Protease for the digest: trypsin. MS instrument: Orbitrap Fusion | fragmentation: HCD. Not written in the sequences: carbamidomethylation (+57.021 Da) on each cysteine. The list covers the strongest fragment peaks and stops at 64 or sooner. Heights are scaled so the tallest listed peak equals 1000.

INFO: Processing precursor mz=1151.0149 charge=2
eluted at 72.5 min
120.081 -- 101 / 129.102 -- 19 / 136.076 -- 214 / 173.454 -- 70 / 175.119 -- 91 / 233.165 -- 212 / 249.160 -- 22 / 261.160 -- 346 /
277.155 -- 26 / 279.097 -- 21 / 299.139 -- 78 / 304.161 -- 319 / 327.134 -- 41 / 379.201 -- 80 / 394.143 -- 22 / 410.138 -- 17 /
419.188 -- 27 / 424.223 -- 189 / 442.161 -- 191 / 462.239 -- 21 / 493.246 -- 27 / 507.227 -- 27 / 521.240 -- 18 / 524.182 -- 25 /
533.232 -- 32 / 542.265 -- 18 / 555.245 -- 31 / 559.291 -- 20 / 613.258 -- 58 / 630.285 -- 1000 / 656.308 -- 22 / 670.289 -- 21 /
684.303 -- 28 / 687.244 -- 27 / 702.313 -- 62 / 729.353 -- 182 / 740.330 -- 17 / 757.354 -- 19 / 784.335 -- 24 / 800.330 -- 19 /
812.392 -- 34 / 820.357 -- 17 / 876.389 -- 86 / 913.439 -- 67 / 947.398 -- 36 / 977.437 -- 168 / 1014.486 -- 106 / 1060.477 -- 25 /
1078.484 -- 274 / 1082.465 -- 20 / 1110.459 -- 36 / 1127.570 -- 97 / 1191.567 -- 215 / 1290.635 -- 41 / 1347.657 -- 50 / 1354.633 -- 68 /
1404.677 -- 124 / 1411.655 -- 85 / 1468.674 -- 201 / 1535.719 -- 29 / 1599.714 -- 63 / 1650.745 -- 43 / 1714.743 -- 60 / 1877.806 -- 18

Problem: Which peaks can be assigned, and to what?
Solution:
120.081  Imm-F
136.076  Imm-Y
175.119  y1
233.165  a2
249.160  internal-LY-CO
261.160  b2
277.155  internal-LY
279.097  internal-YD
299.139  internal-YY-CO
304.161  y2
327.134  internal-YY
410.138  internal-YDM
419.188  y3
424.223  b3
442.161  internal-YYD
533.232  y4
555.245  internal-LYYD
613.258  y5-NH3
630.285  y5
684.303  b5-H2O
702.313  b5
729.353  y6
812.392  y7-CH4SO
876.389  y7
913.439  y8-CH4SO
947.398  b8
977.437  y8
1014.486  y9-CH4SO
1060.477  y9-H2O
1078.484  y9
1082.465  a9
1110.459  b9
1127.570  y10-CH4SO
1191.567  y10
1290.635  y11-CH4SO
1347.657  y12-CH4SO
1354.633  y11
1404.677  y13-CH4SO
1411.655  y12
1468.674  y13
1535.719  y14-CH4SO
1599.714  y14
1650.745  y15-CH4SO
1714.743  y15
1877.806  y16

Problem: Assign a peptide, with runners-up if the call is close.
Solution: FLYYDMGGYLTTM[+15.9949]VPNDER (99%)

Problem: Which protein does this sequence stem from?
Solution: Hydrogenase-4 component G, large subunit (hyfG, A0AA86ANG5, Sulfurospirillum multivorans), residues 42 to 60.

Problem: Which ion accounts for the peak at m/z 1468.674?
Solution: m/z 1468.674 represents y13, namely the last 13 residues (GGYLTTMVPNDER), charge 1+.

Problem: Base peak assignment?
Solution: Identity of m/z 630.285: y5 - the last 5 residues (PNDER), charge 1+.